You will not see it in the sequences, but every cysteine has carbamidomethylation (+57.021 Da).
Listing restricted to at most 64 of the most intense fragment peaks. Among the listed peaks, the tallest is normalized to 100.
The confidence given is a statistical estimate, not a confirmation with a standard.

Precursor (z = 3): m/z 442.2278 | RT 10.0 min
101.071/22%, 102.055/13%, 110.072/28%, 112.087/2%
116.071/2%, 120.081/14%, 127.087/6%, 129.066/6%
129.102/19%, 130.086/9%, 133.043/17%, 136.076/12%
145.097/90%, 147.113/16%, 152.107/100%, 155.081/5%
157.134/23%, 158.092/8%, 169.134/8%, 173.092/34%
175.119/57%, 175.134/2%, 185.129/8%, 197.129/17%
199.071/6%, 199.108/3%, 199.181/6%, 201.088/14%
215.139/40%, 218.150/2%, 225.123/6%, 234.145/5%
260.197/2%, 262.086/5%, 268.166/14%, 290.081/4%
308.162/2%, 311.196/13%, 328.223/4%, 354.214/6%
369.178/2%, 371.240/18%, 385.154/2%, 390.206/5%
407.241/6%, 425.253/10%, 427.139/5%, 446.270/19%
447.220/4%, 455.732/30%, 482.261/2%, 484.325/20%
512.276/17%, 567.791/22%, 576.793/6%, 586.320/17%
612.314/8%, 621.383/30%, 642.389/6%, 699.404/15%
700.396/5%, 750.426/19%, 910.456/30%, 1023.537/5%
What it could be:
1. TAEICEHLK[+68.0262]R, probability 99%
Chemical formula: C56H93N17O18S
Calculated monoisotopic mass: 1323.6605 Da
Error: +0.8 ppm
Cleavages seen: 9 of 9
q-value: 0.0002
Neutral mass: 1323.662 Da
Stretches of unproven order: none
Annotated peaks: imm E = 102.055, imm H = 110.072, imm R-NH3 = 112.087, imm C(cam) = 133.043, a2 = 145.097, b2-H2O = 155.081, y1-NH3 = 158.092, b2 = 173.092, y1 = 175.119, int. AE = 201.088, int. CE-CO = 262.086, int. CE = 290.081, y4²⁺ = 311.196, y2-NH3 = 354.214, y2 = 371.240, int. CEH = 427.139, y6-NH3²⁺ = 447.220, y6²⁺ = 455.732, y3 = 484.325, y7²⁺ = 512.276, y8-H2O²⁺ = 567.791, y8²⁺ = 576.793, y9²⁺ = 612.314, y4 = 621.383, y5 = 750.426, y6 = 910.456, y7 = 1023.537

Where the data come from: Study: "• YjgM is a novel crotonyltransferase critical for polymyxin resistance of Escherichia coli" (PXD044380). Organism: Escherichia coli. Sample details: material: whole-cell protein; genotype: wild type; extract: crotonyl-lysine peptide enrichment. enzyme=trypsin. Instrument and fragmentation method: Q Exactive, HCD.